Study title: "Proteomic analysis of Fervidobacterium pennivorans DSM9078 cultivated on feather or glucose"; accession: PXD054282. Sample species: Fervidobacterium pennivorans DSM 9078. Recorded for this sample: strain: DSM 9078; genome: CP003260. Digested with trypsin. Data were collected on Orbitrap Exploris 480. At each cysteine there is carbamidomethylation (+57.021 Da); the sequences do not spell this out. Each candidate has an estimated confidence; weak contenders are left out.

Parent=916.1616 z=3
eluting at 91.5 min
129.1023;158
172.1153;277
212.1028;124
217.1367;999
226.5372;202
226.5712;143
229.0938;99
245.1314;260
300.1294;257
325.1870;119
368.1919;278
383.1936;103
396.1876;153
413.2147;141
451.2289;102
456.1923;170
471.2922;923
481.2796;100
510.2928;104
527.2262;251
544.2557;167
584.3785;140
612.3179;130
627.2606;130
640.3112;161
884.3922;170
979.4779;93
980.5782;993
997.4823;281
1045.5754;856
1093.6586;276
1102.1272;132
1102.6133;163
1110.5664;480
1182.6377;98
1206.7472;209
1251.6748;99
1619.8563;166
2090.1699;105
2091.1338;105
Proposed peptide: MLGGNALPAVDEDEKIIPAEVLPNLK, 90%
PTMs: none | Elemental formula: C122H204N30O39S | Source protein: Iron-sulfur cluster carrier protein (Ferpe_0461, H9UAQ7) | Taxon: Fervidobacterium pennivorans | Residues the ladder does not order: M1-L2, G3-A6, P8-K15, P18-V21, P23-K26
Ion assignments:
129.1023;158 y_1-H2O
172.1153;277 none
212.1028;124 int(PN)
217.1367;999 a_2
226.5372;202 none
226.5712;143 none
229.0938;99 int(GGN)
245.1314;260 b_2
300.1294;257 int(GGNA)
325.1870;119 int(LPN)
368.1919;278 none
383.1936;103 int(PAVD)
396.1876;153 none
413.2147;141 none
451.2289;102 none
456.1923;170 b_5-NH3
471.2922;923 y_4
481.2796;100 none
510.2928;104 int(PAEVL)
527.2262;251 b_6-NH3
544.2557;167 b_6
584.3785;140 y_5
612.3179;130 none
627.2606;130 int(PAVDED)
640.3112;161 b_7-NH3
884.3922;170 none
979.4779;93 none
980.5782;993 y_9
997.4823;281 none
1045.5754;856 y_19++
1093.6586;276 y_10
1102.1272;132 y_20++
1102.6133;163 none
1110.5664;480 none
1182.6377;98 none
1206.7472;209 y_11
1251.6748;99 y_24++
1619.8563;166 none
2090.1699;105 none
2091.1338;105 none